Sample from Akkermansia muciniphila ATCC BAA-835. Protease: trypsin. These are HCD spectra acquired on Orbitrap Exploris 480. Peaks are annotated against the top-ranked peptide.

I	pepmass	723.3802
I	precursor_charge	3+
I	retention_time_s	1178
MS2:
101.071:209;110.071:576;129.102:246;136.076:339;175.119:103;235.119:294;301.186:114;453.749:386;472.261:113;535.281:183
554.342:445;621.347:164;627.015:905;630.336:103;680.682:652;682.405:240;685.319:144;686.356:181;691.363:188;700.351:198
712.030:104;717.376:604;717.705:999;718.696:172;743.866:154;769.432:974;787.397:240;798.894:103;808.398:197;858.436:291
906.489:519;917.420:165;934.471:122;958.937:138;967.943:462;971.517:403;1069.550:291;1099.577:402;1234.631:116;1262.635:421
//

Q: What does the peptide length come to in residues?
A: The peptide is 19 residues long.

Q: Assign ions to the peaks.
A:
- 301.186: y3+
- 554.342: y5+
- 682.405: y6+
- 769.432: y7+
- 906.489: y8+
- 453.749: y8++
- 1069.550: y9+
- 535.281: y9++
- 691.363: y12++
- 627.015: y16+++
- 787.397: b7+
- 858.436: b8+
- 971.517: b9+
- 1099.577: b10+
- 1262.635: b11+
- 700.351: b12++
- 743.866: b13++
- 934.471: b16++
- 129.102: y1-H2O+
- 798.894: b14-H2O++
- 717.376: p-H2O+++
- 717.705: p-NH3+++
- 101.071: imm. Q
- 110.071: imm. H
- 136.076: imm. Y

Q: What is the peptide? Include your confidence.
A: SSDIRLDALQYHSQPRPGK - 0.99